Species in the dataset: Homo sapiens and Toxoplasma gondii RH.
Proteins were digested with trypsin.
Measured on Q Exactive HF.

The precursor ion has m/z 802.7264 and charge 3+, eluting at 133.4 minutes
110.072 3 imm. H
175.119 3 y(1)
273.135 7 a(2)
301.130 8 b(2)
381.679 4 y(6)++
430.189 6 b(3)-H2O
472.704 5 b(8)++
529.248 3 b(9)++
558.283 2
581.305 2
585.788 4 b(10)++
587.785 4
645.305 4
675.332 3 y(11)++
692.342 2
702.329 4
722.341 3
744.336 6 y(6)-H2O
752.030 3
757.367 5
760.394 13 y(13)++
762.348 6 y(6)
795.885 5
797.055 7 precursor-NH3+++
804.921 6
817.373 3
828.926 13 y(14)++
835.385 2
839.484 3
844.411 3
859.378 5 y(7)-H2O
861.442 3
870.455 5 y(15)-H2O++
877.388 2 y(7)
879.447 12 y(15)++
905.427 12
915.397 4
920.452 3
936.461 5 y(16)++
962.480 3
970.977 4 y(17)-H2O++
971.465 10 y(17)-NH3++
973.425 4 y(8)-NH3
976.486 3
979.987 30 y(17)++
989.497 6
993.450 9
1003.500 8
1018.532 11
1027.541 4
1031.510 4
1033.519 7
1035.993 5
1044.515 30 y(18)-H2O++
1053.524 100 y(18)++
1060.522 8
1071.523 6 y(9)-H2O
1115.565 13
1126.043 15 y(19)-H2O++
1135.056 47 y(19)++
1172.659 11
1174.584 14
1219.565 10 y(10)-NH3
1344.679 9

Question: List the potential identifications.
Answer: HYFSNTHGLIFVIDSNDRDR
Confidence: 0.99
Competing matches: none

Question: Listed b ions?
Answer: b2, b8, b9 and b10.

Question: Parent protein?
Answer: ADP-ribosylation factor (BN1205_055320, V5B319, Toxoplasma gondii), residues 80 to 99.

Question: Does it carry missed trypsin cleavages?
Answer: After R18; 1 in total.